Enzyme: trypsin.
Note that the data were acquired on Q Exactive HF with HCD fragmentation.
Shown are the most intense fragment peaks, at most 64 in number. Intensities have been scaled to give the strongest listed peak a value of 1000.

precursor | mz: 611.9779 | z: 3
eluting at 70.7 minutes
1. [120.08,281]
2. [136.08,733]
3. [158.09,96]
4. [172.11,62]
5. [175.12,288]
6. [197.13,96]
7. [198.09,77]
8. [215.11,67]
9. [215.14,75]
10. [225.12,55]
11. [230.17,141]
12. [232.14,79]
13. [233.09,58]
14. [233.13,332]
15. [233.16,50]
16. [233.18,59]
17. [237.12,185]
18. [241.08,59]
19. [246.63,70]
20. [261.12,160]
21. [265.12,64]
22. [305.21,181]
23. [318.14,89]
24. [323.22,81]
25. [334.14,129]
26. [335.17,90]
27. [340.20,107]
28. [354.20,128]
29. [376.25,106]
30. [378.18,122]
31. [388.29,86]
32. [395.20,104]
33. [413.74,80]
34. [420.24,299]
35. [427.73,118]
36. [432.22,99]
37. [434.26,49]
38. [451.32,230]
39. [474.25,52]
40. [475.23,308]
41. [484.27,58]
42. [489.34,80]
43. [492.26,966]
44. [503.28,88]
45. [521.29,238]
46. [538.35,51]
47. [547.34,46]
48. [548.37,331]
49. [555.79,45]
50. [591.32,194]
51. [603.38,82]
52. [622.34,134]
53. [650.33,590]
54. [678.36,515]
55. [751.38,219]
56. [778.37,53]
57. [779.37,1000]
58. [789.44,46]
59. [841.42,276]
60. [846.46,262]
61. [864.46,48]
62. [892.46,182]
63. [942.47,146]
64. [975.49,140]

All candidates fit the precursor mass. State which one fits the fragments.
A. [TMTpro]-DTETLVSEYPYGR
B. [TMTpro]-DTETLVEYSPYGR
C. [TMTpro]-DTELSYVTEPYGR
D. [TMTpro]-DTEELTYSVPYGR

D
For the b and y ions, the match counts are 10 for A, 10 for B, 8 for C and 14 for D.

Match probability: 99%
Explained peaks: 136.08 = immonium Y, 158.09 = y1-NH3, 175.12 = y1, 197.13 = VP internal, 215.11 = y2-NH3, 215.14 = LT internal, 232.14 = y2, 233.13 = PY-CO internal, 237.12 = TY-CO internal, 246.63 = y4²⁺, 261.12 = PY internal, 265.12 = TY internal, 305.21 = whole tag, 318.14 = PYG internal, 378.18 = y3-NH3, 395.20 = y3, 420.24 = b1, 474.25 = y4-H2O, 475.23 = y4-NH3, 492.26 = y4, 503.28 = b2-H2O, 521.29 = b2, 591.32 = y5, 622.34 = a3, 650.33 = b3, 678.36 = y6, 751.38 = a4, 779.37 = b4, 841.42 = y7, 864.46 = a5, 892.46 = b5, 942.47 = y8, 975.49 = b6-H2O